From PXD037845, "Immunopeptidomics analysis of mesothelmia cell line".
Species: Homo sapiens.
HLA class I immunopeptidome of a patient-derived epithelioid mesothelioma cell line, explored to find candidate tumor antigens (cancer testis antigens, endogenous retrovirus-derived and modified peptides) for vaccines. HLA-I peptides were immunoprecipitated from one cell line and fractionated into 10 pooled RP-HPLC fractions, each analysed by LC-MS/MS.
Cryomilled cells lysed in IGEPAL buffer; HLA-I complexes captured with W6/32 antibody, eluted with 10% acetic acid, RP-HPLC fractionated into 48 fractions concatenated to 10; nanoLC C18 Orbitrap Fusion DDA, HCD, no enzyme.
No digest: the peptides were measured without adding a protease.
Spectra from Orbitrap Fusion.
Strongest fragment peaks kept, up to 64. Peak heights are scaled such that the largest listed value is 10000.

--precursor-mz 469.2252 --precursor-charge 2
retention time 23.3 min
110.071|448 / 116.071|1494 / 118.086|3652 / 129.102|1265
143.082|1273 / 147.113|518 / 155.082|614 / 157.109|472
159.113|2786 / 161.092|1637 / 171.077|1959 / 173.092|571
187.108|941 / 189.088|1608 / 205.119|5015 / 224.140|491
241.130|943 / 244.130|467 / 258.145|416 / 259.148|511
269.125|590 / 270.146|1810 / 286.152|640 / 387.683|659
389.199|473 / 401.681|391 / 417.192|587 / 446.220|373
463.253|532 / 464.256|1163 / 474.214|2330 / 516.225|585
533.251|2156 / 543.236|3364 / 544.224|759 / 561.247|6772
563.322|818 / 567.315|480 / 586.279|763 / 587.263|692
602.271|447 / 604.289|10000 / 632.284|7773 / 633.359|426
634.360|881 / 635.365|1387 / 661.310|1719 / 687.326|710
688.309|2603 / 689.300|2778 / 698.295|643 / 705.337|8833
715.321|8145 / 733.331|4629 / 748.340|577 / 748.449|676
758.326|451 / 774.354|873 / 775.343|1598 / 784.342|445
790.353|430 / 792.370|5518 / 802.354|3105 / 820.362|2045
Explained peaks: a6 604.289, a7 705.337, b7-18 715.321, b6 632.284, b5 561.247, a8 792.370, y2 205.119, b7 733.331, y1 118.086, b5-18 543.236, b8-18 802.354, b4 474.214, a5 533.251, b8 820.362, internal TS-18 171.077, internal TS-28 161.092, internal TS 189.088, y2-18 187.108, b5-17 544.224, b2 286.152, internal AT-18 155.082, b2-17 269.125, b3 417.192, internal AT 173.092, a3 389.199, b8-18^2+ 401.681, a4 446.220
Assignment: REMGSATSV (confidence 0.99)
Chemical formula: C36H64N12O15S
From protein: Protein HIRA (HIRA, P54198)
Protein's organism: Homo sapiens
Observed mass: 936.436 Da